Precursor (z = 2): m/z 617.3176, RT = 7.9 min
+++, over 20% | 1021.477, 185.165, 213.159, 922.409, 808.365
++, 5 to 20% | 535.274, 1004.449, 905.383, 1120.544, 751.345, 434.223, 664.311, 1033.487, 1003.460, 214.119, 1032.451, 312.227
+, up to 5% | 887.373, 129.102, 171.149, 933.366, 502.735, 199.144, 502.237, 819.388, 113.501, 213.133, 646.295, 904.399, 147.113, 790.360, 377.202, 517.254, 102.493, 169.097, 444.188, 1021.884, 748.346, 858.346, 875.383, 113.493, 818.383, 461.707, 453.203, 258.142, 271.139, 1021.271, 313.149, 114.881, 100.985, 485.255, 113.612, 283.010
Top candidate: IVVNGSETGTEK [high]
Formula: C51H88N14O21
Calculated mass: 1232.6248 Da
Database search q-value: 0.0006
Observed mass: 1232.621 Da
Peak assignments:
147.113  y(1)
377.202  y(3)
434.223  y(4)
535.274  y(5)
664.311  y(6)
751.345  y(7)
808.365  y(8)
922.409  y(9)
461.707  y(9)++
1021.477  y(10)
1120.544  y(11)
213.159  b(2)
312.227  b(3)
129.102  y(1)-H2O
258.142  y(2)-H2O
790.360  y(8)-H2O
904.399  y(9)-H2O
905.383  y(9)-NH3
1003.460  y(10)-H2O
1004.449  y(10)-NH3
502.237  y(10)-H2O++
185.165  a(2)
171.149  int(VV-CO)
199.144  int(VV)
214.119  int(VN)
271.139  int(VNG)
502.735  y(10)-H2O++ isotope

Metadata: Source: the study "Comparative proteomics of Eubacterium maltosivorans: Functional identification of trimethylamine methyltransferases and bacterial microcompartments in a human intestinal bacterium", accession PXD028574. Origin (species): Eubacterium maltosivorans. The sample: material: cells; medium: basal medium with 2.5 g/L peptone and 2.5 g/L yeast extract; treatment: carnitine; dose: 20 mM; time: late exponential phase. Enzymatic digestion was performed using trypsin. The fragmentation method was HCD, and the measurements were made on Orbitrap Exploris 480.